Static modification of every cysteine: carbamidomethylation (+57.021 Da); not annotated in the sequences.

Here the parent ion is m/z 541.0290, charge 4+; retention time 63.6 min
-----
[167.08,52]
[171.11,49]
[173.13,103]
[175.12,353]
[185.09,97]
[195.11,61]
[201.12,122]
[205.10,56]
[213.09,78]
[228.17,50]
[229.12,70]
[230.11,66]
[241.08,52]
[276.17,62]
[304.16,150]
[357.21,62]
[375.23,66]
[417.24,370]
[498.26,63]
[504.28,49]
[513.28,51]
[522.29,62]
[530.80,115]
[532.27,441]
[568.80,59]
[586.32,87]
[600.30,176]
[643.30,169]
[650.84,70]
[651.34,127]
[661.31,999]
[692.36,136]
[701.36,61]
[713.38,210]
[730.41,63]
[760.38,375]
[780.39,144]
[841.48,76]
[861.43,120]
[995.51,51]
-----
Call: KVEQDLKTTQETVEDLER (confident, 99%)
Modified residues: none | Calculated monoisotopic mass: 2160.0910 Da | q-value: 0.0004 | Residues whose order the peaks leave open: K1-V2, Q4-D5
Fragment matches:
-----
[167.08,52] <unassigned>
[171.11,49] <unassigned>
[173.13,103] <internal TV-CO>
[175.12,353] <y1>
[185.09,97] <unassigned>
[195.11,61] <unassigned>
[201.12,122] <internal TV>
[205.10,56] <unassigned>
[213.09,78] <unassigned>
[228.17,50] <b2>
[229.12,70] <internal VE>
[230.11,66] <internal TQ>
[241.08,52] <unassigned>
[276.17,62] <unassigned>
[304.16,150] <y2>
[357.21,62] <b3>
[375.23,66] <unassigned>
[417.24,370] <y3>
[498.26,63] <unassigned>
[504.28,49] <unassigned>
[513.28,51] <b9-H2O^2>
[522.29,62] <b9^2>
[530.80,115] <unassigned>
[532.27,441] <y4>
[568.80,59] <unassigned>
[586.32,87] <b10^2>
[600.30,176] <b5>
[643.30,169] <y5-H2O>
[650.84,70] <b11^2>
[651.34,127] <unassigned>
[661.31,999] <y5>
[692.36,136] <b12-H2O^2>
[701.36,61] <b12^2>
[713.38,210] <b6>
[730.41,63] <unassigned>
[760.38,375] <y6>
[780.39,144] <unassigned>
[841.48,76] <b7>
[861.43,120] <y7>
[995.51,51] <unassigned>
-----

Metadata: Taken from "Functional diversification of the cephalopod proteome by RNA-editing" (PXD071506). The study covers Homo sapiens and Doryteuthis pealeii. Multi-protease digestion for abundance proteomics, phosphopeptide enrichment, and solvent-shift protein stability assays; LC-MS/MS on an Orbitrap Exploris 480. Digestion: trypsin. Instrument: Orbitrap Exploris 480; fragmentation: HCD.